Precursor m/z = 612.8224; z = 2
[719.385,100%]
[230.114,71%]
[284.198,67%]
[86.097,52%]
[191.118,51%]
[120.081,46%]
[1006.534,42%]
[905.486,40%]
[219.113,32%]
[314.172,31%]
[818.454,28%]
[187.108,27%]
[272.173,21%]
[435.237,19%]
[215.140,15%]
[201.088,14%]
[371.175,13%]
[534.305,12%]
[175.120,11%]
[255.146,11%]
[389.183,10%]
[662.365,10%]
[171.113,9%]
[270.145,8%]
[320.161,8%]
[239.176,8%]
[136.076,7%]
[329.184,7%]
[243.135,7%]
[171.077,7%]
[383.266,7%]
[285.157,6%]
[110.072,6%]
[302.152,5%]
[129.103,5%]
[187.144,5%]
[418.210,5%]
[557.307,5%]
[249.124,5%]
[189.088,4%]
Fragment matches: 175.120 y1 | 272.173 y2 | 435.237 y3 | 534.305 y4 | 662.365 y5 | 719.385 y6 | 818.454 y7 | 905.486 y8 | 1006.534 y9 | 219.113 b2 | 320.161 b3 | 255.146 y2-NH3 | 418.210 y3-NH3 | 302.152 b3-H2O | 389.183 b4-H2O | 191.118 a2 | 171.077 int. TS-H2O | 187.108 int. SV | 189.088 int. TS | 249.124 int. FT | 285.157 int. VGQ | 120.081 Imm-F | 136.076 Imm-Y
Best hit: AFTSVGQVYPR
P(correct): 99%
Formula: C56H85N15O16
Precursor mass error: +0.3 ppm
Explained intensity: 61%
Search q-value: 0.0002
Source protein: Adenylosuccinate lyase (purB, A0ABY3ZEC3)
Residues: 227-237
Stretches of unproven order: A1-F2

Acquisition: Sample origin: Streptomyces rimosus subsp. rimosus. The sample: material: cells. Protein digestion was performed with trypsin. Spectrometer: Q Exactive HF. Note that fragments of known charge are reported as if singly charged.